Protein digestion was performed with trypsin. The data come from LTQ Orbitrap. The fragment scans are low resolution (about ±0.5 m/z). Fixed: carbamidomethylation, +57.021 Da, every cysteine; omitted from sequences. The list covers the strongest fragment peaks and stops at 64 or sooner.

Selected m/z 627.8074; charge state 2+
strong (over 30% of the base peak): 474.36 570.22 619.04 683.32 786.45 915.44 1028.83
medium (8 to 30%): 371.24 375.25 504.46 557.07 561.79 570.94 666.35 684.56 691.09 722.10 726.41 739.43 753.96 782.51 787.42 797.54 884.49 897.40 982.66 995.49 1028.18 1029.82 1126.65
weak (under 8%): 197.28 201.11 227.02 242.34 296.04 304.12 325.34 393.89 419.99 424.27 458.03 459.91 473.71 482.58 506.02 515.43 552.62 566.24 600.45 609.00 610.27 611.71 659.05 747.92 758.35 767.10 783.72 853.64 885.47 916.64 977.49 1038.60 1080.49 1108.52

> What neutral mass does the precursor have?
1253.600 Da, the result of (m/z minus 1.00728) times 2.

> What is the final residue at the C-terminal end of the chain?
It is arginine (R).

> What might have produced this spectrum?
KLESAAT[Phospho]VAER
Confidence in the match: secure
Close rivals: nothing close

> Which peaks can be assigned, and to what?
m/z 304.12: y2
m/z 375.25: y3
m/z 474.36: y4
m/z 726.41: y6
m/z 797.54: y7
m/z 884.49: y8
m/z 1126.65: y10
m/z 242.34: b2
m/z 371.24: b3
m/z 600.45: b6
m/z 1080.49: b10
m/z 786.45: y8-H3PO4
m/z 393.89: y8-H3PO4²⁺
m/z 915.44: y9-H3PO4
m/z 995.49: y9-H2O
m/z 1108.52: y10-H2O
m/z 683.32: b7-H3PO4
m/z 782.51: b8-H3PO4
m/z 853.64: b9-H3PO4
m/z 982.66: b10-H3PO4
m/z 619.04: precursor-H2O²⁺
m/z 787.42: y8-H3PO4+i
m/z 885.47: y8+i